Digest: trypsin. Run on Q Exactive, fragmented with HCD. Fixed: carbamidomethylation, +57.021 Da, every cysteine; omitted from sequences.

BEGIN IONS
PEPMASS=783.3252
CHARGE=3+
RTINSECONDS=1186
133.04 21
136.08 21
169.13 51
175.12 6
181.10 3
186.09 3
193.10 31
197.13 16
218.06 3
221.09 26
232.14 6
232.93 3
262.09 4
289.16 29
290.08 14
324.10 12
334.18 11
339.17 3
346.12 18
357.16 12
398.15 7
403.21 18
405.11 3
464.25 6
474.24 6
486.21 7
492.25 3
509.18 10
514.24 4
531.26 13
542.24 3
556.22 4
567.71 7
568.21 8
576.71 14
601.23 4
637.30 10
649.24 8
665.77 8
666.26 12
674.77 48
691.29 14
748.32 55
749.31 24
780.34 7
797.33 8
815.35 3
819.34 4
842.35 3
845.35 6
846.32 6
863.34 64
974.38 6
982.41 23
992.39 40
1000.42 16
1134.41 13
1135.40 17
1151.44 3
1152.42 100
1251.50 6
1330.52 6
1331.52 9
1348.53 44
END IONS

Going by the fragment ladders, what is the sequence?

Precursor: m/z 783.3252; charge: 3+; neutral mass: 2346.954 Da.

From a start of water plus a proton (19.018), the y ions read from the C-terminal end:
y1 175.12: +156.10 = R
y2 232.14: +57.02 = G
y3 289.16: +57.02 = G
y4 403.21: +114.05 = N
y5 531.26: +128.05 = Q
y6 691.29: +160.03 = C(+57.02)
y7 748.32: +57.03 = G
y8 863.34: +115.02 = perhaps D
y9 992.39: +129.05 = E
y10 1152.42: +160.03 = C(+57.02)
y11 1251.50: +99.08 = V
y12 1348.53: +97.03 = P
The last y ion falls 999.43 short of MH+, which corresponds to a gap that this step does not resolve

b series from the N-terminal end, starting value H+ (1.007):
b2 221.09: +220.08 = a gap that may be G + Y (this step gives no order)
b3 334.18: +113.09 = L/I
b5 492.25: +158.07 = a gap that may be A + S, or G + T (this step gives no order)
b7 815.35: +323.10 = a gap that may be C(+57.02) + Y (this step gives no order)
b9 1000.42: +185.07 = a gap that may be A + N, or G + Q (this step gives no order)

Reading, N- to C-terminus: <220.08>L<158.07><323.10><185.07>PVCE<115.02>GCQNGGR (unresolved stretches are given as masses). Leu and Ile weigh the same, so both are written L.

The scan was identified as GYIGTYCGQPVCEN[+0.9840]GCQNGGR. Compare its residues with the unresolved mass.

GY accounts for the 220.08 gap (calc. 220.085).
GT accounts for the 158.07 gap (calc. 158.069).
YC[+57.0215] accounts for the 323.10 gap (calc. 323.094).
GQ accounts for the 185.07 gap (calc. 185.080).
N[+0.9840] accounts for the 115.02 gap (calc. 115.027).
Whole peptide: calculated 2346.942 Da, measured 2346.954.

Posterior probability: 0.99
Peak annotations:
| m/z | ion |
|---|---|
| 175.12 | y1+ |
| 232.14 | y2+ |
| 289.16 | y3+ |
| 403.21 | y4+ |
| 531.26 | y5+ |
| 691.29 | y6+ |
| 748.32 | y7+ |
| 863.34 | y8+ |
| 992.39 | y9+ |
| 1152.42 | y10+ |
| 576.71 | y10++ |
| 1251.50 | y11+ |
| 1348.53 | y12+ |
| 674.77 | y12++ |
| 221.09 | b2+ |
| 334.18 | b3+ |
| 492.25 | b5+ |
| 815.35 | b7+ |
| 1000.42 | b9+ |
| 514.24 | y5-NH3+ |
| 846.32 | y8-NH3+ |
| 974.38 | y9-H2O+ |
| 1134.41 | y10-H2O+ |
| 1135.40 | y10-NH3+ |
| 1330.52 | y12-H2O+ |
| 1331.52 | y12-NH3+ |
| 665.77 | y12-H2O++ |
| 666.26 | y12-NH3++ |
| 474.24 | b5-H2O+ |
| 637.30 | b6-H2O+ |
| 797.33 | b7-H2O+ |
| 982.41 | b9-H2O+ |
| 193.10 | a2+ |
| 464.25 | a5+ |
| 169.13 | internal PV-CO |
| 186.09 | internal GQ |
| 197.13 | internal PV |
| 218.06 | internal CG |
| 262.09 | internal CE-CO |
| 290.08 | internal CE |
| 324.10 | internal YC |
| 346.12 | internal CGQ |
| 357.16 | internal PVC |
| 405.11 | internal CEN[+0.9840] |
| 509.18 | internal YCGQ |
| 133.04 | imm C(cam) |
| 136.08 | imm Y |